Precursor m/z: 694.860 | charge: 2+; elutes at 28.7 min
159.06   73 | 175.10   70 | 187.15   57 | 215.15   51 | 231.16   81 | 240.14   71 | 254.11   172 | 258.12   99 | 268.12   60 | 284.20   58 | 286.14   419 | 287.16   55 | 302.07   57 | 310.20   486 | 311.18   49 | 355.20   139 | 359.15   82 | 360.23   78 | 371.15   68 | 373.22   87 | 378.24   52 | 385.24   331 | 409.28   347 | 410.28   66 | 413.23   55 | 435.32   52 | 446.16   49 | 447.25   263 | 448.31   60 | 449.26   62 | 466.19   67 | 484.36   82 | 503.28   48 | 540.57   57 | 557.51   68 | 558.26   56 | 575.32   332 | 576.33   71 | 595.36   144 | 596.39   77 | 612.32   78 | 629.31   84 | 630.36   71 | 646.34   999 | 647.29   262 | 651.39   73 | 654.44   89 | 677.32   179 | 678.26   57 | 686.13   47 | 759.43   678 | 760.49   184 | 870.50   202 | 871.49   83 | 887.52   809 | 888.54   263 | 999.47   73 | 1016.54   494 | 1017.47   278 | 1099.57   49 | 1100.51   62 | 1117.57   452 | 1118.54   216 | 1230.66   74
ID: ASLTEQLAQSNAR 99%
Chemical formula: C56H97N19O22
Calculated mass: 1387.7056 Da
Matched intensity: 65%
Bonds covered: 10 of 12
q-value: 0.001
Precursor neutral mass: 1387.705 Da
Cleavage: one end was not made by the enzyme
Residues whose order the peaks leave open: A1-S2, N11-A12
Assignments: y6 at 646.34 | y8 at 887.52 | y7 at 759.43 | y9 at 1016.54 | y10 at 1117.57 | y5 at 575.32 | y9 isotope at 1017.47 | y4 at 447.25 | y8 isotope at 888.54 | y6 isotope at 647.29 | y10 isotope at 1118.54 | y8-NH3 at 870.50 | y7 isotope at 760.49 | b3-H2O at 254.11 | b4-H2O at 355.20 | b4 at 373.22 | y6-NH3 at 629.31 | y8-NH3 isotope at 871.49 | b5-H2O at 484.36 | y3 at 360.23 | b6-H2O at 612.32 | y11 at 1230.66 | b2 at 159.06 | y9-NH3 at 999.47 | y5 isotope at 576.33 | b6 at 630.36 | y1 at 175.10 | y10-NH3 at 1100.51 | y4 isotope at 448.31 | y10-H2O at 1099.57

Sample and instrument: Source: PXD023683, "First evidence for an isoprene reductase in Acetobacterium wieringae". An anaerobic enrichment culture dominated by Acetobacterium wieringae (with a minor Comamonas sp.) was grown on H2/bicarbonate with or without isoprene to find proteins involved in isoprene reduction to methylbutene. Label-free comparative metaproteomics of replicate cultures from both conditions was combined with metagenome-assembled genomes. Recorded for this sample: organism: enrichment culture (Acetobacterium wieringae and Comamonas sp.); material: cells; medium: H2/bicarbonate minimal medium; treatment: no isoprene; time: 10 days. The digestion used trypsin. The peptide ions were fragmented by HCD; the mass spectrometer was Orbitrap Fusion Lumos. Fragment tolerance: 0.5 m/z.